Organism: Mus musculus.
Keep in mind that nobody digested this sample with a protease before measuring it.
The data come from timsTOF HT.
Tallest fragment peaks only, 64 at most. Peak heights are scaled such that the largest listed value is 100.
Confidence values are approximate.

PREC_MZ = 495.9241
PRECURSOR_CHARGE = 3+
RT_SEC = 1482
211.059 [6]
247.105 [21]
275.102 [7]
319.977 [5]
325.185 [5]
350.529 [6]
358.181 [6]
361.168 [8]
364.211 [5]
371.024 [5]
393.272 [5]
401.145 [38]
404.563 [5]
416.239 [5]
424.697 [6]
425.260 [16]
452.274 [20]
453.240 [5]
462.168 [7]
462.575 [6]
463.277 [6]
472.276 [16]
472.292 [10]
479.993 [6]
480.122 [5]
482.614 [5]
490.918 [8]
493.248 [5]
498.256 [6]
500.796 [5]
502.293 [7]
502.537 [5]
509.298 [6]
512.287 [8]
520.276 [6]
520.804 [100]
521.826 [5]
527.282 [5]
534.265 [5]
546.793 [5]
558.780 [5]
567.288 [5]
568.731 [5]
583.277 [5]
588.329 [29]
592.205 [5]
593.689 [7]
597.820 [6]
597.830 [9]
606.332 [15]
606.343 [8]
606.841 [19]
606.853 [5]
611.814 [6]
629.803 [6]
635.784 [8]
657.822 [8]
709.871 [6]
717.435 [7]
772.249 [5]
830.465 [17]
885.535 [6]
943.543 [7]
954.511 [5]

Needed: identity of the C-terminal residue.
Histidine [H].

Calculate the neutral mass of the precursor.
The value is 1484.750 Da, the product of (m/z − 1.00728) and 3.

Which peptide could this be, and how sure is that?
* [Gln->pyro-Glu]-QYGNPLNKYIRH, probability 0.99

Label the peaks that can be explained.
247.11 = a2 | 275.10 = b2 | 325.19 = internal NPL | 425.26 = y3 | 472.28 = y7++ | 512.29 = y8-NH3++ | 520.80 = y8++ | 588.33 = y4 | 597.82 = y10-NH3++ | 606.33 = y10++ | 830.47 = y6 | 943.54 = y7

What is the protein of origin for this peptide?
Disintegrin and metalloproteinase domain-containing protein 10 (Adam10, O35598), residues 20 to 31.

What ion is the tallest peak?
What appears at m/z 520.804 is y8++, namely the last 8 residues (PLNKYIRH), charge 2+.